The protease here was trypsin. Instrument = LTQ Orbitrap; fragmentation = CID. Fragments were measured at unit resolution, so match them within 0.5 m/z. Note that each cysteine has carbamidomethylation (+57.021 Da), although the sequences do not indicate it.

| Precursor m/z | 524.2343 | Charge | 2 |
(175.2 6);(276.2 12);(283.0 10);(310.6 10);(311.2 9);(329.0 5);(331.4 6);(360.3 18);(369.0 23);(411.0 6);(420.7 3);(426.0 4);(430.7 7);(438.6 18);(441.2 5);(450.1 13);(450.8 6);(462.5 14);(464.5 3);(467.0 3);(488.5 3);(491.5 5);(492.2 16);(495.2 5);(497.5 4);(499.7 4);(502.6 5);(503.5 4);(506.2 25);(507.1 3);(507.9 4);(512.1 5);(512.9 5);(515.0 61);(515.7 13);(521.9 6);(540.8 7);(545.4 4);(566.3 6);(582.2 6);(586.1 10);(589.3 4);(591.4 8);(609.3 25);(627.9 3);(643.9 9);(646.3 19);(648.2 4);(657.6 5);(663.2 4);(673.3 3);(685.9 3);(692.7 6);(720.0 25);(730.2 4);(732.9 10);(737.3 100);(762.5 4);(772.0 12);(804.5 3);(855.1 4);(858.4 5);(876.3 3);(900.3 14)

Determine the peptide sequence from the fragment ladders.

Precursor m/z = 524.2343, charge = 2+, neutral mass = 1046.454 Da.

Starting from water plus a proton (19.018), the y series reads from the C-terminus:
y1 175.2: +156.2 = R
y2 276.2: +101.0 = T
y(n) 462.5: +186.3 = perhaps W, or A + D, or E + G, or S + V (order unknown)
y(n) 609.3: +146.8 = a gap consistent with F, or M(+15.99)
y(n) 737.3: +128.0 = K/Q
y(n) 900.3: +163.0 = Y
The gap from the last y ion to the whole peptide (MH+) is 147.2, which corresponds to F

Start at 1.007 (a proton) and follow the b series from the N-terminus:
b2 311.2: +310.2 = perhaps F + Y, or M(+15.99) + Y (order unknown)
b4 586.1: +274.9 = perhaps C(+57.02) + D, or F + K/Q, or K/Q + M(+15.99) (order unknown)

Result: FY(K/Q)<146.8><186.3>TR, incomplete where a mass is shown.

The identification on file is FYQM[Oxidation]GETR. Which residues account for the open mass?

146.8 Da is M[Oxidation], whose residues add up to 147.035.
186.3 Da is GE, whose residues add up to 186.064.
Whole peptide: calculated 1046.449 Da, measured 1046.454.

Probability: 99%
What each peak is: 175.2: y1; 276.2: y2; 462.5: y4; 609.3: y5; 737.3: y6; 369.0: y6^2+; 900.3: y7; 311.2: b2; 586.1: b4; 360.3: y6-H2O^2+; 283.0: a2; 515.0: parent-H2O^2+